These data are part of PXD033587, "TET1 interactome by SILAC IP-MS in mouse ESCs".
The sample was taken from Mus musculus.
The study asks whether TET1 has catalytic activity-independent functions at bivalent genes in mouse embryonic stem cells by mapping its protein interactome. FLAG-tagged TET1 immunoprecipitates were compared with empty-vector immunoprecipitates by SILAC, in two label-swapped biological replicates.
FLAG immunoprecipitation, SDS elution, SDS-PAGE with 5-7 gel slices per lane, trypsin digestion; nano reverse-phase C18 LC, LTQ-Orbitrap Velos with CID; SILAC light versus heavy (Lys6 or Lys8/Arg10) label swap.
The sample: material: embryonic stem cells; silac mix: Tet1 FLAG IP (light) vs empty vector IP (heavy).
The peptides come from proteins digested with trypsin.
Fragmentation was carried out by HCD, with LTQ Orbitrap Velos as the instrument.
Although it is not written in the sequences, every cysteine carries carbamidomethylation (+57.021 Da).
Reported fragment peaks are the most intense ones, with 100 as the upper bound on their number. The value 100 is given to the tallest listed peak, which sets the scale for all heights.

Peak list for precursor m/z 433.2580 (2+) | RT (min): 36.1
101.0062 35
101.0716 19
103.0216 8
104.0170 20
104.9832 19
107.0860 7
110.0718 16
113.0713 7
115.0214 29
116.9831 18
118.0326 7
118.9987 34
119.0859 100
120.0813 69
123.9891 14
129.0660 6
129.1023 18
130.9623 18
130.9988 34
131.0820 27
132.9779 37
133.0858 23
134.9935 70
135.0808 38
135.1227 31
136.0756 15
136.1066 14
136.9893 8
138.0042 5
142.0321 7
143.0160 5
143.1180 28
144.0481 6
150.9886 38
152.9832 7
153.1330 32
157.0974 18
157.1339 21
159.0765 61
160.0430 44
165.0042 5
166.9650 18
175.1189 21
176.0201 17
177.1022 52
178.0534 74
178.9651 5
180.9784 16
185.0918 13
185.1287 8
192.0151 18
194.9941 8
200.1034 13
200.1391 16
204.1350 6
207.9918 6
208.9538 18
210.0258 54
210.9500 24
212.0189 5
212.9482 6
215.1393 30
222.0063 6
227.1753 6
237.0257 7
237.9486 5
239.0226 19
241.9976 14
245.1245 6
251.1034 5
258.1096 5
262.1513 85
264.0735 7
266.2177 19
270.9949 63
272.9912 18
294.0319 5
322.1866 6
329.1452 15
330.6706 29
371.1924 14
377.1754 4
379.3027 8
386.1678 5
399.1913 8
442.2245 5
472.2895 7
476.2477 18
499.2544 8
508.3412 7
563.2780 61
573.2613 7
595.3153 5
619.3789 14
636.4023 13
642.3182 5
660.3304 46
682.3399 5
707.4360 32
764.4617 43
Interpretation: TGAQELLK(+6.02) (0.90)
Mods: a heavy SILAC label on K8
Calculated mass: 864.5012 Da
Precursor error: +0.3 ppm
Bonds covered: 7 of 7
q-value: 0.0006
From protein: Gelsolin (Gsn, P13020)
Location: 614-621
Observed mass: 864.501 Da
Interpreted peaks: 159.0765 -> b2; 764.4617 -> y7; 153.1330 -> y1; 707.4360 -> y6; 135.1227 -> y1-18; 131.0820 -> a2; 101.0716 -> imm(Q); 266.2177 -> y2; 619.3789 -> y5-17; 136.1066 -> y1-17; 636.4023 -> y5; 379.3027 -> y3; 508.3412 -> y4